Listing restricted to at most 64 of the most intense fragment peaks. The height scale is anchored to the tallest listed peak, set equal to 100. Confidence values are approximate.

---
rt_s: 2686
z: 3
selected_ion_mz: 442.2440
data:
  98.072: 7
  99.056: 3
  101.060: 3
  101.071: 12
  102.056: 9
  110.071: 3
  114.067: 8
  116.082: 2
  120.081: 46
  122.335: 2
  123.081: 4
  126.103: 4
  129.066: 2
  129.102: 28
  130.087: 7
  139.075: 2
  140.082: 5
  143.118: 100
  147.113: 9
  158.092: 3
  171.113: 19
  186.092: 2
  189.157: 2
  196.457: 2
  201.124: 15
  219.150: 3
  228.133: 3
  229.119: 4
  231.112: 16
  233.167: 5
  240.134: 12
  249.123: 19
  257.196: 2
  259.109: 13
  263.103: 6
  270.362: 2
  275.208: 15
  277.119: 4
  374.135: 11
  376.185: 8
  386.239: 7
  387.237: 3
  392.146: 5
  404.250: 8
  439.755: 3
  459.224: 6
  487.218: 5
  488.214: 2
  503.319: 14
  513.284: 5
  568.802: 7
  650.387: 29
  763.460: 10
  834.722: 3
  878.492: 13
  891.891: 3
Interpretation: GLEFDIFVEKK - high, 99%
Chemical formula: C63H97N13O18; Monoisotopic mass: 1323.7075 Da; Mass error: +2.0 ppm; Explained intensity: 74%; Cleavages seen: 8 of 10; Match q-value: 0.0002; Protein's organism: Anaerostipes caccae
Explained peaks: immonium E 102.056, immonium F 120.081, y1-H2O 129.102, y1-NH3 130.087, a2 143.118, y1 147.113, b2 171.113, internal DI-CO 201.124, internal DI 229.119, internal EF-CO 249.123, y2-H2O 257.196, internal EF-H2O 259.109, internal FD 263.103, y2 275.208, internal EF 277.119, internal EFD-H2O 374.135, internal FDI 376.185, y3-H2O 386.239, internal EFD 392.146, y3 404.250, y7(2+) 439.755, y4 503.319, y8(2+) 513.284, y9-H2O(2+) 568.802, y5 650.387, y7 878.492

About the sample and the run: Organisms in this study: Anaerostipes caccae and Pseudoramibacter alactolyticus. The digest was prepared with trypsin. The instrument in this experiment was Q Exactive; ions were fragmented by HCD.